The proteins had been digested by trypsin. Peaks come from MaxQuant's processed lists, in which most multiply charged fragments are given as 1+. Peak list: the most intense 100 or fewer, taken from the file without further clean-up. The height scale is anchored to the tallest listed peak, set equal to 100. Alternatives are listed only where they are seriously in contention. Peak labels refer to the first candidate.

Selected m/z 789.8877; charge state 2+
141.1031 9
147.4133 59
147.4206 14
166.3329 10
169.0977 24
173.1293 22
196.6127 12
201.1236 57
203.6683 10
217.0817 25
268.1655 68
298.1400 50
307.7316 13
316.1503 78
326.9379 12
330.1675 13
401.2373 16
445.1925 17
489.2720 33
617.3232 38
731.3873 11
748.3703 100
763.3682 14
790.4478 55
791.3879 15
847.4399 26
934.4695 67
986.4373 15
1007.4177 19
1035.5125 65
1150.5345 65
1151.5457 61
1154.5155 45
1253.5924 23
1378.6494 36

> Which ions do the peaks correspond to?
489.2720 y(4), 617.3232 y(5), 748.3703 y(6), 847.4399 y(7), 934.4695 y(8), 1035.5125 y(9), 1150.5345 y(10), 1378.6494 y(12), 201.1236 b(2), 316.1503 b(3), 298.1400 b(3)-H2O, 173.1293 a(2), 217.0817 int. TD, 330.1675 int. TDL, 445.1925 int. TDLD, 1151.5457 y(10)+i

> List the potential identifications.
{"VTDLDTSVMQDQVK": "99%"}

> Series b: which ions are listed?
b2 and b3.

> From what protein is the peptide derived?
mitogen-activated protein kinase kinase kinase (LOC113497144, A0A7E5VVH1, Trichoplusia ni), residues 606 to 619.

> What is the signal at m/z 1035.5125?
At m/z 1035.5125 the ion is y(9), which denotes the last 9 residues (TSVMQDQVK), charge 1+.